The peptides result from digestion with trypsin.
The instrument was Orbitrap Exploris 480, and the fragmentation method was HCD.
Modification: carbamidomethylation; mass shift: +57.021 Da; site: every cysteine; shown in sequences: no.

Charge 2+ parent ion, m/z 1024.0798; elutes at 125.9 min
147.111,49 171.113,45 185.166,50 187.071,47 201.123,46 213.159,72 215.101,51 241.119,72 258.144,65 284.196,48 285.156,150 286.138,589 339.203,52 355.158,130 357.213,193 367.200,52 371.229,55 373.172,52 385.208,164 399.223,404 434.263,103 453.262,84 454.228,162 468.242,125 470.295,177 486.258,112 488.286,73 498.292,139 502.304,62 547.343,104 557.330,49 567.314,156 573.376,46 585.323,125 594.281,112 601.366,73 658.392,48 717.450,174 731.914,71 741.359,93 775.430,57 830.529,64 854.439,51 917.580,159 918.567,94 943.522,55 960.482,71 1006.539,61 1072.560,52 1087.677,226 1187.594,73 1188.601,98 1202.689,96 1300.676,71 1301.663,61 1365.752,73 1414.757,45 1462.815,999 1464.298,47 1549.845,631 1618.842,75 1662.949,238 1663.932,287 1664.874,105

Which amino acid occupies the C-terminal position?
The residue is lysine (K).

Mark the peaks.
147.111 y1 +K | 434.263 y4 +SSL | 547.343 y5 +I | 717.450 y7 +GI | 830.529 y8 +I | 917.580 y9 +S | 1087.677 y11 +GL | 1202.689 y12 +D | 1365.752 y13 +Y | 1462.815 y14 +P | 731.914 y14++ | 1549.845 y15 +S | 775.430 y15++ | 1662.949 y16 +L | 215.101 b2 +VD | 286.138 b3 +A | 385.208 b4 +V | 498.292 b5 +L | 585.323 b6 +S | 960.482 b9 +PYD | 367.200 b4-H2O | 567.314 b6-H2O | 258.144 a3 | 357.213 a4 | 470.295 a5 | 557.330 a6 | 171.113 internal AV | 185.166 internal VL-CO | 187.071 internal DA | 201.123 internal LS | 213.159 internal VL | 284.196 internal AVL | 371.229 internal AVLS | 373.172 internal DGLS | 399.223 internal DAVL

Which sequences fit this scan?
VDAVLSPYDGLSIGIISSLK 0.90

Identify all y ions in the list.
y1, y4, y5, y7, y8, y9, y11, y12, y13, y14, y15 and y16.